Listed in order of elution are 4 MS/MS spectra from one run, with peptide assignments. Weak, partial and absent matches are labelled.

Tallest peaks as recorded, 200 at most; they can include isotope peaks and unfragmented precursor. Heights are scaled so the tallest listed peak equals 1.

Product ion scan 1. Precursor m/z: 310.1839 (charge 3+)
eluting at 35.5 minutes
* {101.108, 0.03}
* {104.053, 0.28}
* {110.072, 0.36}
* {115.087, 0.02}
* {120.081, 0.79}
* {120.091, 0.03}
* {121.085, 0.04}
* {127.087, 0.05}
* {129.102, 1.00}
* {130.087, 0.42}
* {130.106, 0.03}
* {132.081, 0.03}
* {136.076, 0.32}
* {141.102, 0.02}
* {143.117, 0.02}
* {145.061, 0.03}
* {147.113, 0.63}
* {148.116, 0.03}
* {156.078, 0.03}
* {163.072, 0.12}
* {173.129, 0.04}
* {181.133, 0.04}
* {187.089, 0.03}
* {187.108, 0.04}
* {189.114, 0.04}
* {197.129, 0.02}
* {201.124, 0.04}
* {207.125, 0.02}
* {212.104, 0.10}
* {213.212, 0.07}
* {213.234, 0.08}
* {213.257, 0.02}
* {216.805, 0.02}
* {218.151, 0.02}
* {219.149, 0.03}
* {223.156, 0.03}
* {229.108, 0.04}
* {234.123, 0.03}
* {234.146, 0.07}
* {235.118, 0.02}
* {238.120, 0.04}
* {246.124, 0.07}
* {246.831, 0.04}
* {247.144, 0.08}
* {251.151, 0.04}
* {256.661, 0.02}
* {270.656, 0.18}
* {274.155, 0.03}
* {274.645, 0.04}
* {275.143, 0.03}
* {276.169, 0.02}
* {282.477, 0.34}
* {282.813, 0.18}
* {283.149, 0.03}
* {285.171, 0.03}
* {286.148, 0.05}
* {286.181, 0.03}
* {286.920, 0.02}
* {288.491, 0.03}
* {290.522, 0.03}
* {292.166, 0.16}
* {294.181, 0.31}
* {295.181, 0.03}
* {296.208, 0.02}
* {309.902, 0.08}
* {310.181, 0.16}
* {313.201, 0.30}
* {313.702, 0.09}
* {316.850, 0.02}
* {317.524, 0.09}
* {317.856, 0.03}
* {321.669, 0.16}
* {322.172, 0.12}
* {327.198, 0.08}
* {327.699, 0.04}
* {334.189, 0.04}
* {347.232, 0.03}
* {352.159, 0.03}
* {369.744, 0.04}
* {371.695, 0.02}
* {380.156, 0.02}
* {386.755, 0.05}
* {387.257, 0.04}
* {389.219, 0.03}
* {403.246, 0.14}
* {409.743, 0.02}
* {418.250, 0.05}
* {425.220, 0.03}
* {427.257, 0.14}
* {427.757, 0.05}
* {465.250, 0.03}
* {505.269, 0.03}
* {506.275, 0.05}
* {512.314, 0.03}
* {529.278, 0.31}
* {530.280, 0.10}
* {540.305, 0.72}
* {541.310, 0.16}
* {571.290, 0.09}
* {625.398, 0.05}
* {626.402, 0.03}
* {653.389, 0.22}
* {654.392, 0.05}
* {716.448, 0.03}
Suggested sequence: KYMLVFK 0.55
Annotation: y1-18 = 129.102; imm F = 120.081; y1 = 147.113; y1-17 = 130.087; imm Y = 136.076; y2 = 294.181; imm M = 104.053; b2 = 292.166; prec^3+ = 310.181; b3^2+ = 212.104; imm F isotope = 121.085; b2-18 = 274.155; y2 isotope = 295.181; a1 = 101.108; b2-17 = 275.143; y1 isotope = 148.116; y1-18 isotope = 130.106; y3^2+ = 197.129; y2-18 = 276.169

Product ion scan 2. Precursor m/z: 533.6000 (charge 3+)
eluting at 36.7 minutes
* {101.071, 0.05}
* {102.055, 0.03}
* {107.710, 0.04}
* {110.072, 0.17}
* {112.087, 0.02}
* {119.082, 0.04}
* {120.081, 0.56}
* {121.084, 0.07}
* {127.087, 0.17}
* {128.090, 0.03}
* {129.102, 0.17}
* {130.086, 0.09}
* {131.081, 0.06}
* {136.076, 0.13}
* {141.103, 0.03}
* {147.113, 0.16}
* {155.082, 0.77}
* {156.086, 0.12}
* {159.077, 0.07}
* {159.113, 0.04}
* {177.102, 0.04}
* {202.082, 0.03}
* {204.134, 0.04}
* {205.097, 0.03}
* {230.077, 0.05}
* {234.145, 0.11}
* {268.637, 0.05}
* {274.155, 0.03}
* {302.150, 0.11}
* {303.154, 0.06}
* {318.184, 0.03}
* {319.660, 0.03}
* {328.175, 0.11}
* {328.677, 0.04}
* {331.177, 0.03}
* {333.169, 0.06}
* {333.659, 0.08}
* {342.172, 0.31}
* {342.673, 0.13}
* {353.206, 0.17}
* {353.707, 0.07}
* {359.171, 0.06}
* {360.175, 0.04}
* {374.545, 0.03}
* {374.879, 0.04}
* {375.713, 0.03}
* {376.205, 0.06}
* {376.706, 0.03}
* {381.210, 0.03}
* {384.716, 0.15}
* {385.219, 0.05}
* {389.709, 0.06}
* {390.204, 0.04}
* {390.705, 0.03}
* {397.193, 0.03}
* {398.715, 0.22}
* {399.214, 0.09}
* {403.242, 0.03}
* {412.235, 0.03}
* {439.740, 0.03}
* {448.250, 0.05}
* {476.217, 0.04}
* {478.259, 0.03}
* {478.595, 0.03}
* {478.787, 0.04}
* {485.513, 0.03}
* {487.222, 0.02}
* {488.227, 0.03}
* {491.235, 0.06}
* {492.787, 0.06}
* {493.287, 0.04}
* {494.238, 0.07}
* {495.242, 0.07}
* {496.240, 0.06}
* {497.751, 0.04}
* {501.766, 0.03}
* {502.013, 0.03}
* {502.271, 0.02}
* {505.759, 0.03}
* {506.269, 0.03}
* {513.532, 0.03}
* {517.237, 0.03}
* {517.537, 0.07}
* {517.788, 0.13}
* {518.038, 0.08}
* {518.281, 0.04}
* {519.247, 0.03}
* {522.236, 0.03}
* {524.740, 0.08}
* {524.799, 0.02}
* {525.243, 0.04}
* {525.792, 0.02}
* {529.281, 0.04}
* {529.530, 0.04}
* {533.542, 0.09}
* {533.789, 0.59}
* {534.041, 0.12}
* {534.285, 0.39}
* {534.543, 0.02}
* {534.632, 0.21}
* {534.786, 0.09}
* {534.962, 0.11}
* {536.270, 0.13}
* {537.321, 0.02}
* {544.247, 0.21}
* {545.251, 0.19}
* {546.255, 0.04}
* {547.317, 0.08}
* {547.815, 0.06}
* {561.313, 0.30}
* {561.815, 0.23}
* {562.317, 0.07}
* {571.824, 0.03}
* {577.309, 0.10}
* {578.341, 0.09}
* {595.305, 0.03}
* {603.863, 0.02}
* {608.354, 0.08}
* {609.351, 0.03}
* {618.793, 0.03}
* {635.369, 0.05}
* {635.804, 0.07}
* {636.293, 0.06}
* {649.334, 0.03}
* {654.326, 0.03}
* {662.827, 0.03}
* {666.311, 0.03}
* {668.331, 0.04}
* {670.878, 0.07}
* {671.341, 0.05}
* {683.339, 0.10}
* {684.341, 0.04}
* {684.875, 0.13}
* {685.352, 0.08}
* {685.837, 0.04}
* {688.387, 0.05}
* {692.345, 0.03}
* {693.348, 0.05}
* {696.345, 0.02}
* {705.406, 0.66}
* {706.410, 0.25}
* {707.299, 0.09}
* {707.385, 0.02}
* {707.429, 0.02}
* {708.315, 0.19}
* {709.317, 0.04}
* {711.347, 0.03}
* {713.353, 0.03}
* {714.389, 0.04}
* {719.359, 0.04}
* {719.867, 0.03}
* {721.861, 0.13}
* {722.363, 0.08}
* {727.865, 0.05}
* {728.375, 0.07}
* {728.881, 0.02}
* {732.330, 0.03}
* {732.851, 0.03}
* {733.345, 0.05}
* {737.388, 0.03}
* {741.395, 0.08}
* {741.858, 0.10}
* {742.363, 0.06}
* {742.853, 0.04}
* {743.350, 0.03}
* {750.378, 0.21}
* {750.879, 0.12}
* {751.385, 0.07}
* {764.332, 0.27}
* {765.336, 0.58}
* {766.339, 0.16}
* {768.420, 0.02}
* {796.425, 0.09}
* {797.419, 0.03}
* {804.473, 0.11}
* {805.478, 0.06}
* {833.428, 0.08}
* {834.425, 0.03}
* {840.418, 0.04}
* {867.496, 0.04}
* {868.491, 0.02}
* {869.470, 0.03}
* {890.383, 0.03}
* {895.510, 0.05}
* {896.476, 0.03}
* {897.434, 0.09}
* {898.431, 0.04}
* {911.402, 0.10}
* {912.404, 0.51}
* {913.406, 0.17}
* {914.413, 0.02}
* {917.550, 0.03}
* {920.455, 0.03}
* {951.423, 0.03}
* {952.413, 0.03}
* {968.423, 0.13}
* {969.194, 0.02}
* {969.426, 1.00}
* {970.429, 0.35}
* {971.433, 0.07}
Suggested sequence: not identified

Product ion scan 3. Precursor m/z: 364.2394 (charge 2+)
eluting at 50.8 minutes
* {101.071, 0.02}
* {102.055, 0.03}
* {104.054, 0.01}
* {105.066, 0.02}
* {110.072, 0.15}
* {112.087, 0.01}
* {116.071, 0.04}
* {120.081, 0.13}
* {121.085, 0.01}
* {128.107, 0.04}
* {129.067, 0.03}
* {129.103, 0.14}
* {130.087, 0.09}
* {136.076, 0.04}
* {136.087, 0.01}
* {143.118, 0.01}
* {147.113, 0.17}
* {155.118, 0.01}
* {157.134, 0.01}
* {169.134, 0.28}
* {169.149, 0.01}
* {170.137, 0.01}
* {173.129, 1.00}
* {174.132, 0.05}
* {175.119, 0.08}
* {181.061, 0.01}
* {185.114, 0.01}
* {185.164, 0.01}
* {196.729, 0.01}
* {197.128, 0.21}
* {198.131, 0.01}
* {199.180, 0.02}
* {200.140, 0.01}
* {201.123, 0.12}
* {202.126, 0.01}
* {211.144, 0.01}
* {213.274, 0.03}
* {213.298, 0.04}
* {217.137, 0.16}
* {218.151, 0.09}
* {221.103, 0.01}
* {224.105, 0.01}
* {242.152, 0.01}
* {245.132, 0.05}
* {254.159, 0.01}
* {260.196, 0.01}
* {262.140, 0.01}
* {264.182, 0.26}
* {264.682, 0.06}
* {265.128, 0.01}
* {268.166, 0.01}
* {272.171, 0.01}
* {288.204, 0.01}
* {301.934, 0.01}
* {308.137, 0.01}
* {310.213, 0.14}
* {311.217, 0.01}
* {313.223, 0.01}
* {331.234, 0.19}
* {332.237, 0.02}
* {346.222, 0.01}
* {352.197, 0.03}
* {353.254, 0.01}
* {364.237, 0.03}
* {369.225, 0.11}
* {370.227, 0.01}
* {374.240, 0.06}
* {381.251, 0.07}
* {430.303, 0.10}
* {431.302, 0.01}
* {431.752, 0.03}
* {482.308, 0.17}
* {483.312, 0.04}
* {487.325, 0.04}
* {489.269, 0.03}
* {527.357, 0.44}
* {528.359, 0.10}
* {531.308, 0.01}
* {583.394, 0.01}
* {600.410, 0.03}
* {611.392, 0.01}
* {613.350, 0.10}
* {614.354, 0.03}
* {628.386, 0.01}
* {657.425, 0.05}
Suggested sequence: SIPVLAK 0.90
Annotation: a2 = 173.129; y5 = 527.357; int(PV-28) = 169.134; y5^2+ = 264.182; int(PV) = 197.128; y3 = 331.234; y1 = 147.113; int(IPV) = 310.213; y1-18 = 129.103; b2 = 201.123; y4 = 430.303; y5 isotope = 528.359; y1-17 = 130.087; y2 = 218.151; int(PVLA) = 381.251; y5^2+ isotope = 264.682; a2 isotope = 174.132; prec^2+ = 364.237; y3 isotope = 332.237; y2-18 = 200.140; y3-18 = 313.223; int(IP) = 211.144; int(IPV) isotope = 311.217; int(PV-28) isotope = 170.137; int(PV) isotope = 198.131; b2 isotope = 202.126

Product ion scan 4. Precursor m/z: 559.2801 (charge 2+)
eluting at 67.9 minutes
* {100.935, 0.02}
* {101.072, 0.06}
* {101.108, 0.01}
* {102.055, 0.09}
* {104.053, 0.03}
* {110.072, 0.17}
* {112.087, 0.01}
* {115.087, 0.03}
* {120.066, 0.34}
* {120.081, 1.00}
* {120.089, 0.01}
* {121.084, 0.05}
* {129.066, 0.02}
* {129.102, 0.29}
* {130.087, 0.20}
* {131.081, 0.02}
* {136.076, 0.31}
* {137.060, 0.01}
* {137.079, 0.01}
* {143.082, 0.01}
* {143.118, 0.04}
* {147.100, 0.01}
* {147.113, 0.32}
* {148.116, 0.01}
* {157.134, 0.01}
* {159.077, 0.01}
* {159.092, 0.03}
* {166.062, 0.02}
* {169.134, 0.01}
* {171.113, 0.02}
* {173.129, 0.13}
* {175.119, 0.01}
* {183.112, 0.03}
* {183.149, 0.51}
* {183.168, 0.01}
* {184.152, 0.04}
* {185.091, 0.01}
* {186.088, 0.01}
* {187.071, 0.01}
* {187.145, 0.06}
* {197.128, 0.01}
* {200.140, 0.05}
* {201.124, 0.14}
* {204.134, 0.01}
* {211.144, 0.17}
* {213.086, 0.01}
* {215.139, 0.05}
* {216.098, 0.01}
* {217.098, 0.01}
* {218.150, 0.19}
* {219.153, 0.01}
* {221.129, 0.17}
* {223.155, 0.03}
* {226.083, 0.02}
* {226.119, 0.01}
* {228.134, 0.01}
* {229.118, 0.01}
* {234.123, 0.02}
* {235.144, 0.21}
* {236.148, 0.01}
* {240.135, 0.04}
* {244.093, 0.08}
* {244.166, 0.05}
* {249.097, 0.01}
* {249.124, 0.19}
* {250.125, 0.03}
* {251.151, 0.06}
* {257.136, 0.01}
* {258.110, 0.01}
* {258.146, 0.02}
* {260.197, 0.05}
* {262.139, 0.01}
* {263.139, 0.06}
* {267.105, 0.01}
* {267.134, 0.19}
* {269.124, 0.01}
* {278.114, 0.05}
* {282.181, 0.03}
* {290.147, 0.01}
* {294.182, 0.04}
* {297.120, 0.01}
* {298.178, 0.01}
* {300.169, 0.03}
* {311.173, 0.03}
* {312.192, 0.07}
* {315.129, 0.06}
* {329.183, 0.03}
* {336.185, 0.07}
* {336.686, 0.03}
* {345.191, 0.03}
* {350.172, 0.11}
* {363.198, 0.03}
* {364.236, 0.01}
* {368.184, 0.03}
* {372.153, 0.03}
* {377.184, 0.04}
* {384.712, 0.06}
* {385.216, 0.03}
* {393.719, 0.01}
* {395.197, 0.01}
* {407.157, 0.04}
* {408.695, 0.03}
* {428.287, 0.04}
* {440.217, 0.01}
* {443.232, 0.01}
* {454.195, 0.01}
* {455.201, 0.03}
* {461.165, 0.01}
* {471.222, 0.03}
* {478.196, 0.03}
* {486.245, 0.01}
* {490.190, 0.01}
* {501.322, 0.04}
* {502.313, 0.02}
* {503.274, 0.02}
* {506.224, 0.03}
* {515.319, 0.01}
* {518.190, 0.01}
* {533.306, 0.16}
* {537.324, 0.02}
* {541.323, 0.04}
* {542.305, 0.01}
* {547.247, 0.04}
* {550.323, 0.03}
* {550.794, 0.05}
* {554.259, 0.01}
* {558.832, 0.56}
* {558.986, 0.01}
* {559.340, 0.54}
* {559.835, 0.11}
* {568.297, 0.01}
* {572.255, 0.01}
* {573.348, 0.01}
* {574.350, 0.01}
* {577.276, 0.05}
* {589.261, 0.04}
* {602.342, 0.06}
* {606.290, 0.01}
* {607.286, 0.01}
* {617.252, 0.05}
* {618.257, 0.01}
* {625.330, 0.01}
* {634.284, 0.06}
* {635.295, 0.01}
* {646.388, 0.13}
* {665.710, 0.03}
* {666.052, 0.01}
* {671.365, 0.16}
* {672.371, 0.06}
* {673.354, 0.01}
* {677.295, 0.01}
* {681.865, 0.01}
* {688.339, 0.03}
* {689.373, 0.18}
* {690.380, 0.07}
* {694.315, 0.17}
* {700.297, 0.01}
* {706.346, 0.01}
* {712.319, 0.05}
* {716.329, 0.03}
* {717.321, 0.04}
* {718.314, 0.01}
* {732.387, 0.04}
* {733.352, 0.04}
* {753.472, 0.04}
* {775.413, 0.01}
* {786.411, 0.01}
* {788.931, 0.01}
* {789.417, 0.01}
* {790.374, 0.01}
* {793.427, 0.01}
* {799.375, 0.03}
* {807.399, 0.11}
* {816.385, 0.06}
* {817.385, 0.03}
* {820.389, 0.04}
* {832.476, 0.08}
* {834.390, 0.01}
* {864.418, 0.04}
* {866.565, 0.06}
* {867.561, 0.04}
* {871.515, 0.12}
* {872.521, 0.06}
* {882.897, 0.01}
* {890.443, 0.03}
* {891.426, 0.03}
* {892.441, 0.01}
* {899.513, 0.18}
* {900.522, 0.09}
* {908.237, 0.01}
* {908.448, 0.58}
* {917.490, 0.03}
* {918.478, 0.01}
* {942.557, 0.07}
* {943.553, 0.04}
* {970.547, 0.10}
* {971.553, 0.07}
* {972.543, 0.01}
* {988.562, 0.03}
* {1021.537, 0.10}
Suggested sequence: none found

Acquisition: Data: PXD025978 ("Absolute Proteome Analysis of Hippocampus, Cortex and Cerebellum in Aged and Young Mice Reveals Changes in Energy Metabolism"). Sample species: Mus musculus. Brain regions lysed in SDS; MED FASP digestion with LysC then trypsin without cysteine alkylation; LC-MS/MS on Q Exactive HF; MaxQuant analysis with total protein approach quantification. Sample conditions: strain: C57BL/10J; extract: SDS lysate, MED FASP LysC and trypsin digest. Digestion was done with trypsin. The peptide ions were fragmented by HCD; the mass spectrometer was Q Exactive HF.